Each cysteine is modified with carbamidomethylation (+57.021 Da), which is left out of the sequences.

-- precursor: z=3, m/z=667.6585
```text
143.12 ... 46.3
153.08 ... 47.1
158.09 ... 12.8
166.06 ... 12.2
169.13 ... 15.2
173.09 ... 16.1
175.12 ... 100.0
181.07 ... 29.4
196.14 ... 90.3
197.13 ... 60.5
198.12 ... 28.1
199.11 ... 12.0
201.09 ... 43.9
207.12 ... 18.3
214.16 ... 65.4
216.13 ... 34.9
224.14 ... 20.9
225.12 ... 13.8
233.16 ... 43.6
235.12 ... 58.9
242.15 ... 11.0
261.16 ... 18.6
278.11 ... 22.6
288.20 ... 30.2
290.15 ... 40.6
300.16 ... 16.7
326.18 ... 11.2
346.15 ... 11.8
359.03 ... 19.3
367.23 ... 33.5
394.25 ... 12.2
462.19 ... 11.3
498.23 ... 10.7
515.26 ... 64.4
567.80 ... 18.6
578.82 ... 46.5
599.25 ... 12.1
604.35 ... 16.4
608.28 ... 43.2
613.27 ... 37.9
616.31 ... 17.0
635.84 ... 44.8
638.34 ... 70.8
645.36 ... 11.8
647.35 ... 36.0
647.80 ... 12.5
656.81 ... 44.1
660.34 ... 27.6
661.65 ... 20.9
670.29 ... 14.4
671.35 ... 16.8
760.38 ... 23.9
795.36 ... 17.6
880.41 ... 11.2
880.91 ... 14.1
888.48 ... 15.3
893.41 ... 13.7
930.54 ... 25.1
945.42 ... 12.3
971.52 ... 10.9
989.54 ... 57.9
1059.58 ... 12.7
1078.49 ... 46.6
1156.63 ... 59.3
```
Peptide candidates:
1. QIGIYNPHGQNYTPQDR, 0.99
Modified residues: none | Mass error: +1.8 ppm | Share of listed intensity explained: 32% | Protein's organism: Vibrio anguillarum | Order taken from the database: Q1-I2, G3-I4, Y5-N6, G9-Q10, N11-Y12, P14-Q15
Annotation: 175.12 (y1), 290.15 (y2), 515.26 (y4), 616.31 (y5), 893.41 (y7), 1078.49 (y9), 608.28 (y10^2), 656.81 (y11^2), 795.36 (y13^2), 880.41 (y15^2), 242.15 (b2), 158.09 (y1-17), 498.23 (y4-17), 647.80 (y11-18^2), 224.14 (b2-18), 225.12 (b2-17), 394.25 (b4-18), 671.35 (b6-18), 214.16 (a2), 661.65 (precursor-18^3), 880.91 (y15^2 iso1)

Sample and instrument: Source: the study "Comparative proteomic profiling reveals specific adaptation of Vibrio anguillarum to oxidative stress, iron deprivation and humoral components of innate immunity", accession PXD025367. The sample analysed here came from Vibrio anguillarum. Cultures in LB with 2% salt (LBs20) at 25°C harvested at several OD600 values or grown in M9va with salmon serum; pellet and secretome separated, bead homogenization, TCA precipitation, trypsin digestion, nanoLC-MS/MS on Ultimate 3000 with Q Exactive. Proteins were proteolysed with trypsin. MS/MS on Q Exactive, fragmentation by HCD.